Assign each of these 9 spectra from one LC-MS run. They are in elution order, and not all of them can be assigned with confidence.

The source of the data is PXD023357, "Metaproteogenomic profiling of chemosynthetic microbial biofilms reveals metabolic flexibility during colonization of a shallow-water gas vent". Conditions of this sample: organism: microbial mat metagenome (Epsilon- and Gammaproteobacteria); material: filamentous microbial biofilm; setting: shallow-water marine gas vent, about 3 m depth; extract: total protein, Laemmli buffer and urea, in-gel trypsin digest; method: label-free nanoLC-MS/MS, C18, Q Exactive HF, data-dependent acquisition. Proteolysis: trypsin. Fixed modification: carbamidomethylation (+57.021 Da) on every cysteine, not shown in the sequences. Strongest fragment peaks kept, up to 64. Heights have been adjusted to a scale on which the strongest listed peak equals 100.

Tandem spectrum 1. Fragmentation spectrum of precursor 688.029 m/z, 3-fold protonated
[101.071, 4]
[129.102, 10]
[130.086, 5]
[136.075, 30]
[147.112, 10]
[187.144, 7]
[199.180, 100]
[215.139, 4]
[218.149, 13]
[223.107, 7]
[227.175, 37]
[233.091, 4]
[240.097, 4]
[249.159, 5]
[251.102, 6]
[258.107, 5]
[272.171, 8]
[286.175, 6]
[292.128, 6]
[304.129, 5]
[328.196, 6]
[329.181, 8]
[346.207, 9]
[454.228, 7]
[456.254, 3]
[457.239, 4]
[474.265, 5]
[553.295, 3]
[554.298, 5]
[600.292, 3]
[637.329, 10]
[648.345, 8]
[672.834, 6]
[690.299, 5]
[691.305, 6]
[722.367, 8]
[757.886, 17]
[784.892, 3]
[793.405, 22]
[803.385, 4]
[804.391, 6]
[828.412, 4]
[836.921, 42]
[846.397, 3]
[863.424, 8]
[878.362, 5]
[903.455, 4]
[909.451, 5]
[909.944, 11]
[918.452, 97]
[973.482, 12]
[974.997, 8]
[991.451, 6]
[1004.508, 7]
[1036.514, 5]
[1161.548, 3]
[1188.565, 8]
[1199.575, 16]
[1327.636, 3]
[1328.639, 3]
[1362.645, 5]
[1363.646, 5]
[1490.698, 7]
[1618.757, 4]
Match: IIYSAAVRPNNPEYQKAQ (prob. 99%)
Peak annotations:
- 346.207: y3
- 474.265: y4
- 637.329: y5
- 863.424: y7
- 1188.565: y10
- 672.834: y11^2
- 722.367: y12^2
- 757.886: y13^2
- 793.405: y14^2
- 836.921: y15^2
- 918.452: y16^2
- 974.997: y17^2
- 227.175: b2
- 328.196: y3-H2O
- 329.181: y3-NH3
- 456.254: y4-H2O
- 457.239: y4-NH3
- 846.397: y7-NH3
- 1327.636: y11-NH3
- 784.892: y14-NH3^2
- 828.412: y15-NH3^2
- 909.451: y16-H2O^2
- 909.944: y16-NH3^2
- 199.180: a2
- 223.107: internal YS-CO
- 233.091: internal YS-H2O
- 251.102: internal YS
- 292.128: internal YQ
- 101.071: immonium Q
- 136.075: immonium Y
- 1328.639: y11-NH3 isotope

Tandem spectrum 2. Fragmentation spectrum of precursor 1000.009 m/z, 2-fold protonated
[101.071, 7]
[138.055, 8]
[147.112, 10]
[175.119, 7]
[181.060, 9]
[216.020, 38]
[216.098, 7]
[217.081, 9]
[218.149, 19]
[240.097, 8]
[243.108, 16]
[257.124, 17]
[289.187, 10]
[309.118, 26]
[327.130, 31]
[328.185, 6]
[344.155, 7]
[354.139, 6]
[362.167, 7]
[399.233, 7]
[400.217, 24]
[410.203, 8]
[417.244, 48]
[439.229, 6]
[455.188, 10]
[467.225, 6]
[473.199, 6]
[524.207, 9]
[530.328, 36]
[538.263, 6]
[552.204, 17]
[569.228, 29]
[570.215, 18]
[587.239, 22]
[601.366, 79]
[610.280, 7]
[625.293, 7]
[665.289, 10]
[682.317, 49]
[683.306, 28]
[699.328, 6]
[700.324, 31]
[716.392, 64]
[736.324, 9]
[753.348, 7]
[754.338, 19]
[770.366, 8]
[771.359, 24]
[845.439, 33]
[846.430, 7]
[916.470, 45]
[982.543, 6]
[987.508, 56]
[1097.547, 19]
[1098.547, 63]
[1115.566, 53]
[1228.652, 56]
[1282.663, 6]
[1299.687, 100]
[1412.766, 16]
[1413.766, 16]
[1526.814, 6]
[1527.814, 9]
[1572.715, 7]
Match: ESQQNIAIQAAEN(+0.98)AIQAAK (prob. 99%)
Peak annotations:
- 147.112: y1
- 218.149: y2
- 289.187: y3
- 417.244: y4
- 530.328: y5
- 601.366: y6
- 716.392: y7
- 845.439: y8
- 916.470: y9
- 987.508: y10
- 1115.566: y11
- 1228.652: y12
- 1299.687: y13
- 1412.766: y14
- 1526.814: y15
- 217.081: b2
- 473.199: b4
- 587.239: b5
- 700.324: b6
- 771.359: b7
- 399.233: y4-H2O
- 400.217: y4-NH3
- 1097.547: y11-H2O
- 1098.547: y11-NH3
- 1282.663: y13-NH3
- 327.130: b3-H2O
- 455.188: b4-H2O
- 569.228: b5-H2O
- 570.215: b5-NH3
- 682.317: b6-H2O
- 753.348: b7-H2O
- 754.338: b7-NH3
- 216.098: internal SQ
- 243.108: internal QN
- 257.124: internal QQ
- 344.155: internal SQQ
- 101.071: immonium Q
- 1413.766: y14 isotope
- 1527.814: y15 isotope

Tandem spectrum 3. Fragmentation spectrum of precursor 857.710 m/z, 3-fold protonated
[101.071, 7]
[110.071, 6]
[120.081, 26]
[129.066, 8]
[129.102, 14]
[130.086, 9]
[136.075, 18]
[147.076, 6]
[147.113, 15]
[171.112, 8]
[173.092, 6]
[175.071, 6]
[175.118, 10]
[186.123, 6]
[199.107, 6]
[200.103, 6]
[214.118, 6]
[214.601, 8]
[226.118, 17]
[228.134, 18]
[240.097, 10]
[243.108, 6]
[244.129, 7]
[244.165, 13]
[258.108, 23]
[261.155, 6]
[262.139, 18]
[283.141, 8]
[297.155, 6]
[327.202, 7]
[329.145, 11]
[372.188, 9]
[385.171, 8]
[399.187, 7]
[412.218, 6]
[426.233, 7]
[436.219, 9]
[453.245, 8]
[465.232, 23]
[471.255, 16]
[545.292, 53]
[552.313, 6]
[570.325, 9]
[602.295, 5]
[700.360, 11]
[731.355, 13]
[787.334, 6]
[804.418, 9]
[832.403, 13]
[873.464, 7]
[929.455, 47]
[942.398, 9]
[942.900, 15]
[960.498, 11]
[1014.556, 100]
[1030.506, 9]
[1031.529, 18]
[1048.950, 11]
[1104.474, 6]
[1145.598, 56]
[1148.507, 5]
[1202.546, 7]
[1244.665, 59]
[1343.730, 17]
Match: SSTAQNVYFSFDGDTPTGEPSVDK + a sodium ion in place of a proton (+21.982 Da) (site open) (prob. 90%)
Peak annotations:
- 147.113: y1
- 262.139: y2
- 545.292: y5
- 731.355: y7
- 832.403: y8
- 929.455: y9
- 465.232: y9^2
- 1030.506: y10
- 1202.546: y12
- 787.334: y15^2
- 942.398: y17^2
- 1048.950: y19^2
- 1148.507: y21^2
- 175.071: b2
- 129.102: y1-H2O
- 130.086: y1-NH3
- 244.129: y2-H2O
- 1104.474: y20-NH3^2
- 258.108: b3-H2O
- 329.145: b4-H2O
- 147.076: a2
- 385.171: internal PTGE
- 399.187: internal PSVD
- 101.071: immonium Q
- 120.081: immonium F
- 136.075: immonium Y
- 942.900: y17^2 isotope

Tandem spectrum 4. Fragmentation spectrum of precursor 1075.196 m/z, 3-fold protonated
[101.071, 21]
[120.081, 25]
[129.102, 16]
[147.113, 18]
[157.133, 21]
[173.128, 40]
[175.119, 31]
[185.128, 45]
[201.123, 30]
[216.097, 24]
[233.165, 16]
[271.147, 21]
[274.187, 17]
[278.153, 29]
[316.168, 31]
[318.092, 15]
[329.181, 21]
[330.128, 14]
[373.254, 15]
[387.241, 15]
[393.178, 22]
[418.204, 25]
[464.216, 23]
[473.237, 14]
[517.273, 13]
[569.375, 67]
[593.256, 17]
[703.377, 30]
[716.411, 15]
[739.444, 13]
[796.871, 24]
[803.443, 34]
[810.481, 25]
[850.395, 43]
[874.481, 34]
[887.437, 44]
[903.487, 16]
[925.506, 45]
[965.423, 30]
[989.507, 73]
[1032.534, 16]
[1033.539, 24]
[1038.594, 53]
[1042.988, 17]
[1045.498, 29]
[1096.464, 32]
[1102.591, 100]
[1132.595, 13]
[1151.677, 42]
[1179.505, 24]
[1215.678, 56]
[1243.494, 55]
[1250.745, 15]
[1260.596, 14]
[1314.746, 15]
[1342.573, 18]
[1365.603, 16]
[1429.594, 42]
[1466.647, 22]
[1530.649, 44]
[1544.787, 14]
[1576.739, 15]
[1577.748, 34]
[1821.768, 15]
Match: LAMVDS(+27.99)DKGTTNFNASNDVIIDASM(+15.99)PVVVR (prob. 10%) / LAMVDSDKGTTNFNAS(+27.99)NDVIIDASM(+15.99)PVVVR (prob. 10%) / LAMVDSDKGT(+27.99)TNFNASNDVIIDASM(+15.99)PVVVR (prob. 10%) / LAMVDSDKGTT(+27.99)NFNASNDVIIDASM(+15.99)PVVVR (prob. 10%)
The fragments leave the site open.
Peak annotations (top candidate):
- 175.119: y1
- 274.187: y2
- 373.254: y3
- 569.375: y5
- 716.411: y6
- 803.443: y7
- 874.481: y8
- 989.507: y9
- 1102.591: y10
- 1215.678: y11
- 1314.746: y12
- 185.128: b2
- 316.168: b3
- 739.444: y7-CH4SO
- 810.481: y8-CH4SO
- 925.506: y9-CH4SO
- 1038.594: y10-CH4SO
- 1151.677: y11-CH4SO
- 1250.745: y12-CH4SO
- 464.216: b9-H2O^2
- 157.133: a2
- 330.128: internal VDS(+27.99)
- 120.081: immonium F

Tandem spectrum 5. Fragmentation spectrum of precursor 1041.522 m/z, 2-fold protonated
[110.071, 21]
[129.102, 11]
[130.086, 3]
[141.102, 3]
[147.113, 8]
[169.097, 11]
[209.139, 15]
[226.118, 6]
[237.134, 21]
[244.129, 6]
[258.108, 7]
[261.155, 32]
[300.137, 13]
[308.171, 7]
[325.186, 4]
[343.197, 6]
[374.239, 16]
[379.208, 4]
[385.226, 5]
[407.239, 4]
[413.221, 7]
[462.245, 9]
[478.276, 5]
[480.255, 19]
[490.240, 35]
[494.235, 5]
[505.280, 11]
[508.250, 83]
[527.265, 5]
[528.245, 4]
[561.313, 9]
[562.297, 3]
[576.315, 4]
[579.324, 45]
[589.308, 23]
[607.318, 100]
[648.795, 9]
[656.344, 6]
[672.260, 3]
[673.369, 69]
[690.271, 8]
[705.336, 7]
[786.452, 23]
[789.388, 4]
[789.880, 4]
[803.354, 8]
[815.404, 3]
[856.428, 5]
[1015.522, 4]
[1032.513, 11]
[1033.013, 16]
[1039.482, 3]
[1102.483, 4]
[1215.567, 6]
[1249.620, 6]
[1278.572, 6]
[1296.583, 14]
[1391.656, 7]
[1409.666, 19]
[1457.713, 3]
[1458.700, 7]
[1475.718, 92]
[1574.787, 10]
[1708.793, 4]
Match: no peptide assigned

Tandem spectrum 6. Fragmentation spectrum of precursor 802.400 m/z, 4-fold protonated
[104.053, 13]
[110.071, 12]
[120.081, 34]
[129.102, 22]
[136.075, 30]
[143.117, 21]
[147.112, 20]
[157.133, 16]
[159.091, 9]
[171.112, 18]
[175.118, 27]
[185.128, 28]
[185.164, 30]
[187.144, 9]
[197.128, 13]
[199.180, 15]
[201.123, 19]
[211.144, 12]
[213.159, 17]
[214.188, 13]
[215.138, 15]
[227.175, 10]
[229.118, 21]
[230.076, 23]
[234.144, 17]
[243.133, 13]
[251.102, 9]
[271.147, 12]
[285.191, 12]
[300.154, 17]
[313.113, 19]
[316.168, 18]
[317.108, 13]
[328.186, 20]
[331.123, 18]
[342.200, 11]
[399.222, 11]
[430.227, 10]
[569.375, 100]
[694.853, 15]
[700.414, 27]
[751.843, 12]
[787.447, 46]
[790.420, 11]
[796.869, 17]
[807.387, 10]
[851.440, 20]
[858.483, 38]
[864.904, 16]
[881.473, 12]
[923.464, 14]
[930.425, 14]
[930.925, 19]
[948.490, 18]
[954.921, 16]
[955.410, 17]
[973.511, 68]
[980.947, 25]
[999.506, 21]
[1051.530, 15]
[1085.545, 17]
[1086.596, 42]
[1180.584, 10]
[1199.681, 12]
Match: no confident match

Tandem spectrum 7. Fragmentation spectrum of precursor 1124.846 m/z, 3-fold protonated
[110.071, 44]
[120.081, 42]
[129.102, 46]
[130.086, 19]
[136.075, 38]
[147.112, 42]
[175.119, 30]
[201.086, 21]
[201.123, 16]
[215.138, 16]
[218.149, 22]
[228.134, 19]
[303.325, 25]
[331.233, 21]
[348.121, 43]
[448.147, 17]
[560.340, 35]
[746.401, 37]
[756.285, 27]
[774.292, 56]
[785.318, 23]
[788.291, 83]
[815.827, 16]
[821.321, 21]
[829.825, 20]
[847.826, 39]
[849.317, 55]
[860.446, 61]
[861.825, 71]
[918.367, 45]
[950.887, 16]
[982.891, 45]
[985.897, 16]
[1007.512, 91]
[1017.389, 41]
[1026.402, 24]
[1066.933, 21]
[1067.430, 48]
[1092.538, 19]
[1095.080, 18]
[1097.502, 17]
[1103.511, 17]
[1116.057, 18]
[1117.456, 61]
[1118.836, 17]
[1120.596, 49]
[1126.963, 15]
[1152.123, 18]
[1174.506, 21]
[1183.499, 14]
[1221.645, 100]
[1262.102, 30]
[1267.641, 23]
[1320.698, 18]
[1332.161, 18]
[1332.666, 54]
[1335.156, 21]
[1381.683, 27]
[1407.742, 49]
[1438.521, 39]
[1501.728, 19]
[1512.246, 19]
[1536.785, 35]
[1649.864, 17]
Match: M(+15.99)GNEYTHPDDFDHFIESVTLFNGETQLAK via the M+1 peak (prob. 99%)
Peak annotations:
- 147.112: y1
- 218.149: y2
- 331.233: y3
- 560.340: y5
- 746.401: y7
- 860.446: y8
- 1007.512: y9
- 1120.596: y10
- 1221.645: y11
- 1407.742: y13
- 1536.785: y14
- 1649.864: y15
- 1262.102: y22^2
- 448.147: b4
- 849.317: b7
- 1438.521: b12
- 788.291: b13^2
- 861.825: b14^2
- 918.367: b15^2
- 982.891: b16^2
- 1026.402: b17^2
- 129.102: y1-H2O
- 130.086: y1-NH3
- 201.123: y2-NH3
- 785.318: b7-CH4SO
- 1066.933: b18-H2O^2
- 1067.430: b18-NH3^2
- 1117.456: b19-H2O^2
- 821.321: a7
- 1118.836: parent-NH3^3
- 215.138: internal TL
- 110.071: immonium H
- 120.081: immonium F
- 136.075: immonium Y

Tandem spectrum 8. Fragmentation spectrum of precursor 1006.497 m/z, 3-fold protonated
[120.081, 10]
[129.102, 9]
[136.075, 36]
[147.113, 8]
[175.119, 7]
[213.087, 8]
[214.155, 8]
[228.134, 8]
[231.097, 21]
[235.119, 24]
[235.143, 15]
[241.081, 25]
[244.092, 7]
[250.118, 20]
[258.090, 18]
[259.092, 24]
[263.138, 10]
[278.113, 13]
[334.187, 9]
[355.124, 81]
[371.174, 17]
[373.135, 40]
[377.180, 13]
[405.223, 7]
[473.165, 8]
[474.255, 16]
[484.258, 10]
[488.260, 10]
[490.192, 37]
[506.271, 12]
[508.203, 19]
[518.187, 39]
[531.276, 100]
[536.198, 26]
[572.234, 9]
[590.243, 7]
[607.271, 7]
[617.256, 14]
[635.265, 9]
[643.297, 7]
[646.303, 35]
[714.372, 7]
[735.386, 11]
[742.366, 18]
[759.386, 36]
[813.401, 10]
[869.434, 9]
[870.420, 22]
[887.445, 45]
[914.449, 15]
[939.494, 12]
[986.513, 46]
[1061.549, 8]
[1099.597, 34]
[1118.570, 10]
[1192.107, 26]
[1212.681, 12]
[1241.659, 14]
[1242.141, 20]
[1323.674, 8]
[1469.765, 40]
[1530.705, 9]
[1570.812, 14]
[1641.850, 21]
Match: EENYVFNFPHVGTPSILVQLDGPTDKT (prob. 90%)
Peak annotations:
- 1641.850: y16
- 939.494: y18^2
- 1061.549: y20^2
- 1118.570: y21^2
- 1192.107: y22^2
- 1241.659: y23^2
- 259.092: b2
- 373.135: b3
- 536.198: b4
- 635.265: b5
- 241.081: b2-H2O
- 355.124: b3-H2O
- 518.187: b4-H2O
- 617.256: b5-H2O
- 231.097: a2
- 508.203: a4
- 607.271: a5
- 334.187: internal PHV
- 377.180: internal NYV
- 120.081: immonium F
- 136.075: immonium Y

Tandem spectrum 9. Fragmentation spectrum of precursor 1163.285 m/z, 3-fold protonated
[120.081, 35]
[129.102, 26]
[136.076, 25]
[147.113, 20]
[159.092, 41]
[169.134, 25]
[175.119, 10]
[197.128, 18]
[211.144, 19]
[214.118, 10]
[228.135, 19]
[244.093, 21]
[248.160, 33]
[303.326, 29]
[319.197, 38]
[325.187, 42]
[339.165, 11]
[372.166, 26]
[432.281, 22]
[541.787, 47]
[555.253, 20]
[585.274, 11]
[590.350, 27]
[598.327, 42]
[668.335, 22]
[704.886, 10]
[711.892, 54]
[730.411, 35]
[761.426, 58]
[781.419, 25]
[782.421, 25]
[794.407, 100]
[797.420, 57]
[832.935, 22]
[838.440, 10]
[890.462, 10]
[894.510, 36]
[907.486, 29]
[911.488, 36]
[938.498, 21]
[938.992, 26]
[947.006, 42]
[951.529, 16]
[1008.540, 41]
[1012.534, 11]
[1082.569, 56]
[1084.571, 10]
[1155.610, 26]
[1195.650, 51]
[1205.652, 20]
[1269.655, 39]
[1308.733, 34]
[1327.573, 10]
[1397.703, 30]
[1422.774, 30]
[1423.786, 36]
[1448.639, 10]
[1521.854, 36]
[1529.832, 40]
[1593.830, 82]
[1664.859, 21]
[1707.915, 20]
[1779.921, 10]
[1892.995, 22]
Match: LPGRDELLGMLLNVWNAPVQNFTIGM(+15.99)SALATK via the M+2 peak (prob. 99%)
Peak annotations:
- 147.113: y1
- 248.160: y2
- 319.197: y3
- 432.281: y4
- 590.350: y6
- 794.407: y8
- 907.486: y9
- 1008.540: y10
- 1155.610: y11
- 1269.655: y12
- 1397.703: y13
- 1593.830: y15
- 797.420: y15^2
- 1664.859: y16
- 832.935: y16^2
- 211.144: b2
- 668.335: b6
- 781.419: b7
- 894.510: b8
- 951.529: b9
- 1082.569: b10
- 541.787: b10^2
- 1195.650: b11
- 598.327: b11^2
- 1308.733: b12
- 1422.774: b13
- 711.892: b13^2
- 1521.854: b14
- 761.426: b14^2
- 1707.915: b15
- 911.488: b16^2
- 1892.995: b17
- 947.006: b17^2
- 129.102: y1-H2O
- 730.411: y8-CH4SO
- 890.462: y9-NH3
- 1205.652: y12-CH4SO
- 1529.832: y15-CH4SO
- 938.498: b17-NH3^2
- 169.134: internal PV-CO
- 197.128: internal PV
- 214.118: internal NV
- 228.135: internal LN
- 325.187: internal PVQ
- 372.166: internal WNA
- 555.253: internal PGRDE
- 120.081: immonium F
- 159.092: immonium W
- 782.421: b7 isotope
- 938.992: b17-NH3^2 isotope
- 1423.786: b13 isotope